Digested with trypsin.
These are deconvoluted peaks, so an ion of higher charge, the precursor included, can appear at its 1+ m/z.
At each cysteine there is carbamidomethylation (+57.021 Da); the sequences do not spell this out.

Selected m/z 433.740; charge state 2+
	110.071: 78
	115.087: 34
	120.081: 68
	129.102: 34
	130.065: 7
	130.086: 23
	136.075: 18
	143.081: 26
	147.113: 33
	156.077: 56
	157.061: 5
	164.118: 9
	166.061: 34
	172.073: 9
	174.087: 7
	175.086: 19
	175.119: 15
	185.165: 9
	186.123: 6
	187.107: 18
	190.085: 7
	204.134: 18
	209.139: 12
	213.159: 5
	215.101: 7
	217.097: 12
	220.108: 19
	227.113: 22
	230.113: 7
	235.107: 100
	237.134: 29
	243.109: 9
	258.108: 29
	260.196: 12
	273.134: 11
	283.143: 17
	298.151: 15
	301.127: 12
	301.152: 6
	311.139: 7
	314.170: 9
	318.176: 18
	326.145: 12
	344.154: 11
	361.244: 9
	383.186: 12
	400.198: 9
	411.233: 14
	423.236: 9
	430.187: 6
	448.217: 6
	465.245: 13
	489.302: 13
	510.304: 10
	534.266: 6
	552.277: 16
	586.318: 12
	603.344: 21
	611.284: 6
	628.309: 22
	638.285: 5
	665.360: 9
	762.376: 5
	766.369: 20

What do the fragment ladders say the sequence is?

The uncharged mass of the precursor at m/z 433.740 (2+) is 865.465 Da.

y ions read from the C-terminal end; the starting point is water plus a proton (19.018):
y1 156.077: +137.059 = H
y2 227.113: +71.036 = A
y3 298.151: +71.038 = A
y4 411.233: +113.082 = L/I
y5 510.304: +99.071 = V
From the final y ion to the whole peptide (MH+): 356.17 = a gap that this step does not resolve

b ladder, starting at 1.007 for a proton, read from the N-terminus:
b2 143.081: +142.074 = maybe A + A
b3 258.108: +115.027 = D

Given the precursor mass, the b ion at 258.108 and the y ion at 510.304 break bonds that are 99.07 apart: V

Partial sequence: (142.074 Da)DVVLAAH. L is written for L/I.

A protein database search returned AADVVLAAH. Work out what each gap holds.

AA weighs 142.074, for the gap of 142.074.
Its calculated mass is 865.466 Da, and the precursor gives 865.465.

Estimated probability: 99%
Fragment annotation:
- 110.07: imm H
- 156.08: y1
- 115.09: a2
- 258.11: b3
- 143.08: b2
- 227.11: y2
- 298.15: y3
- 411.23: y4
- 510.30: y5
- 314.17: internal DVV
- 230.11: a3